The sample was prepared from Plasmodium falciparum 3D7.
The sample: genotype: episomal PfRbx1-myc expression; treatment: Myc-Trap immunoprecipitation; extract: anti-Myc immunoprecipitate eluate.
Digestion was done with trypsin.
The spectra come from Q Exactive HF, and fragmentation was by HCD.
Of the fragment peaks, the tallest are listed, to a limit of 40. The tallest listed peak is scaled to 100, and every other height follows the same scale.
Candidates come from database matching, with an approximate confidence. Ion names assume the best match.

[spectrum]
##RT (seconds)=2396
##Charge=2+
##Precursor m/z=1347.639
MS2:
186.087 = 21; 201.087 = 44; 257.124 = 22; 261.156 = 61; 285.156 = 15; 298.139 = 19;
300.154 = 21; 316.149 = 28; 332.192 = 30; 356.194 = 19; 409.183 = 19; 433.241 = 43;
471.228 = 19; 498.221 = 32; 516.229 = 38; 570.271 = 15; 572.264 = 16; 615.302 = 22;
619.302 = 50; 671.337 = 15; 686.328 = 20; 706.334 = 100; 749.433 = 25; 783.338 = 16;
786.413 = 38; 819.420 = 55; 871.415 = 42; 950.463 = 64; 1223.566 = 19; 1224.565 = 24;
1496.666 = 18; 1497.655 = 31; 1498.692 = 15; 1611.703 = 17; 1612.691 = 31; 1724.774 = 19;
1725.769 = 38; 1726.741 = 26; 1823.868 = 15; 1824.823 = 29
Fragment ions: 261.16: y3 +GGK, 332.19: y4 +A, 433.24: y5 +T, 619.30: y7 +GE, 706.33: y8 +S, 819.42: y9 +L, 950.46: y10 +M, 1223.57: y12 +C[+71.0371]V, 1496.67: y15 +GTD, 1611.70: y16 +D, 1724.77: y17 +L, 1823.87: y18 +V, 201.09: b2 +AE, 300.15: b3 +V, 516.23: b5 +TD, 615.30: b6 +V, 686.33: b7 +A, 871.42: b9 +NA, 498.22: b5-18, 783.34: b8-17, 186.09: int AN, 257.12: int ANA, 285.16: int VAN, 298.14: int VTD-18, 316.15: int VTD, 356.19: int VANA, 1224.57: y12 13C, 1725.77: y17 13C
Ranked matches:
1. AEVTDVANAVLDGTDC[+71.0371]VMLSGETAGGK (leaning, 75%)